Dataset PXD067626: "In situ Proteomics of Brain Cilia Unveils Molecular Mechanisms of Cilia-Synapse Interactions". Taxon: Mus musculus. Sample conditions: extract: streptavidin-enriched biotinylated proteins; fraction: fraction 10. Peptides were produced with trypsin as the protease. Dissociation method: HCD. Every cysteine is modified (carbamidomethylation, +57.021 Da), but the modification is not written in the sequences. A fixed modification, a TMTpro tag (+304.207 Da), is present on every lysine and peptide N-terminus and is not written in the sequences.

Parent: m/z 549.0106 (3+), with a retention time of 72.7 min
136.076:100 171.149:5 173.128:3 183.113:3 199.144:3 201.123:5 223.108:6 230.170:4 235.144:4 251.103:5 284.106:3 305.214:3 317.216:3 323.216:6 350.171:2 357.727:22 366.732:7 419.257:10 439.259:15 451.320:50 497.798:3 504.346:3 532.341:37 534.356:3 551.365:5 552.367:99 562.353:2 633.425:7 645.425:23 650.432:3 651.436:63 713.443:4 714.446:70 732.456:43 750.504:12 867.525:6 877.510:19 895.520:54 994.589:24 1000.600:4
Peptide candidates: {"NLISYVVTK": 0.99}
PTMs: only the fixed ones; Source protein: LETM1 domain-containing protein 1 (Letmd1, Q924L1); Position in protein: 55-63; Precursor neutral mass: 1644.010 Da
Interpreted peaks: 136.08 imm. Y | 171.15 internal VV-CO | 173.13 internal IS-CO | 183.11 internal IS-H2O | 199.14 internal VV | 201.12 internal IS | 223.11 internal SY-CO | 251.10 internal SY | 305.21 tag ion | 317.22 y3-H2O++ | 350.17 internal SYV | 419.26 b1 | 451.32 y1 | 504.35 a2 | 532.34 b2 | 534.36 y2-H2O | 552.37 y2 | 633.43 y3-H2O | 645.43 b3 | 651.44 y3 | 714.45 b4-H2O | 732.46 b4 | 750.50 y4 | 867.53 a5 | 877.51 b5-H2O | 895.52 b5 | 994.59 b6 | 1000.60 y6